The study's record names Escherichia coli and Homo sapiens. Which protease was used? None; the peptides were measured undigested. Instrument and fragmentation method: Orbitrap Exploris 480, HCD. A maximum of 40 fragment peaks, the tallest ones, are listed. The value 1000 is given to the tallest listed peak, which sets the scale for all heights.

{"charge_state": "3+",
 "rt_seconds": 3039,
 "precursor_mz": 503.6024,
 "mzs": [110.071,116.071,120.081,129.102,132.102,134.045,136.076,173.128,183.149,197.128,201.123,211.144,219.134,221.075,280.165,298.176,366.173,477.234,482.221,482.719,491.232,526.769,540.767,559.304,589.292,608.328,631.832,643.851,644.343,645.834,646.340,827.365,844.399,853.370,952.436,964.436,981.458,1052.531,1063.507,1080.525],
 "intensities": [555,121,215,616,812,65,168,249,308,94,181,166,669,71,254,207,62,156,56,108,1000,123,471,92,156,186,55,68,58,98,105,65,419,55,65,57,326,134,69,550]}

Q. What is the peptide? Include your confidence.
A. KNMQNVEHVPLSL, probability 99%

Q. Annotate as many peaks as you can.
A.
132.102 y1
219.134 y2
844.399 b7
981.458 b8
491.232 b8^2
1080.525 b9
540.767 b9^2
589.292 b10^2
645.834 b11^2
201.123 y2-H2O
559.304 y10-H2O^2
827.365 b7-NH3
964.436 b8-NH3
482.719 b8-NH3^2
1063.507 b9-NH3
1052.531 a9
183.149 internal PL-CO
197.128 internal VP
211.144 internal PL
280.165 internal PLS-H2O
298.176 internal PLS
110.071 immonium H
646.340 b11^2+i

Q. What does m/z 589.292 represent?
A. The ion b10^2 gives the peak at m/z 589.292; it corresponds to the first 10 residues (KNMQNVEHVP), charge 2+.

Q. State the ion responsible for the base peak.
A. m/z 491.232 = b8^2; the first 8 residues (KNMQNVEH), charge 2+.